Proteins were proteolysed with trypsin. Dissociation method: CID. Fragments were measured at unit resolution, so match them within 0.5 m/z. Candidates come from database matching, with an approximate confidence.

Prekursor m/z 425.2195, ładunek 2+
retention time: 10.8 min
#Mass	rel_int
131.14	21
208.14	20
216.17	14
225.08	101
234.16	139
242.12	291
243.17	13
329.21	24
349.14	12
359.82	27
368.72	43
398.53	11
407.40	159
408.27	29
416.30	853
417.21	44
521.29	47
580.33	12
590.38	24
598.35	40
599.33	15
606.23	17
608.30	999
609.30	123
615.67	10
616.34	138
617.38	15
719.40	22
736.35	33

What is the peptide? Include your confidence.
1. LQSTADSK - 99%

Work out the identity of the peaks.
608.30 -> y6, 416.30 -> prec-H2O(2+), 242.12 -> b2, 234.16 -> y2, 616.34 -> b6, 609.30 -> y6 isotope, 225.08 -> b2-NH3, 521.29 -> y5, 368.72 -> y7(2+), 598.35 -> b6-H2O, 736.35 -> y7, 359.82 -> y7-H2O(2+), 329.21 -> b3, 590.38 -> y6-H2O, 719.40 -> y7-NH3, 617.38 -> b6 isotope, 349.14 -> y3

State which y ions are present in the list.
y2, y3, y5, y6 and y7.

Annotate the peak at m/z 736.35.
m/z 736.35 corresponds to y7, i.e. the last 7 residues (QSTADSK), charge 1+.

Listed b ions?
b2, b3 and b6.